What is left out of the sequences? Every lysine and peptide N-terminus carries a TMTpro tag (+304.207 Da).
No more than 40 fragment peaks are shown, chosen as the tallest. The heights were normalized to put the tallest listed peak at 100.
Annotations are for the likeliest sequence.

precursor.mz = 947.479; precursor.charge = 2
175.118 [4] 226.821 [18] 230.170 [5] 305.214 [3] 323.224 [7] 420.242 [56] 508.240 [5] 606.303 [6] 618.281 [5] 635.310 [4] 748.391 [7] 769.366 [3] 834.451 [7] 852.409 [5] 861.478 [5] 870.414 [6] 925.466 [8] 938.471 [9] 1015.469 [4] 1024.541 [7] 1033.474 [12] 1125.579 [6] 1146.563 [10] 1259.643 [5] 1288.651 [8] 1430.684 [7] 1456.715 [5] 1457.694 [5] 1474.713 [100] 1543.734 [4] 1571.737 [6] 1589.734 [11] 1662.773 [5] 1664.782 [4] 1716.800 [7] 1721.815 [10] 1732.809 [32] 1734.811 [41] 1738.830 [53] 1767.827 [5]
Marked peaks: 175.118 -> y1+ +R; 635.310 -> y6+; 748.391 -> y7+ +I; 861.478 -> y8+ +I; 1024.541 -> y9+ +Y; 1125.579 -> y10+ +T; 1288.651 -> y11+ +Y; 420.242 -> b1+ +N(deam); 606.303 -> b3+ +GE; 769.366 -> b4+ +Y; 870.414 -> b5+ +T; 1033.474 -> b6+ +Y; 1146.563 -> b7+ +I; 1259.643 -> b8+ +I; 618.281 -> y6-NH3+; 852.409 -> b5-H2O+; 1015.469 -> b6-H2O+; 1456.715 -> b10-H2O+; 1457.694 -> b10-NH3+; 938.471 -> p-H2O++; 305.214 -> cleaved tag
Possible sequences:
1. N(deam)GEYTYIINTTSGR [99%]
Chemical formula: C76[13C]7H129N19[15N]2O29
Calculated monoisotopic mass: 1892.9441 Da
Explained intensity: 35%
Backbone bonds with an ion: 8 of 13
Residues whose order the peaks leave open: G2-E3, N9-G13

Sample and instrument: Protease used: trypsin. The mass spectrometer used for acquisition was Orbitrap Fusion Lumos.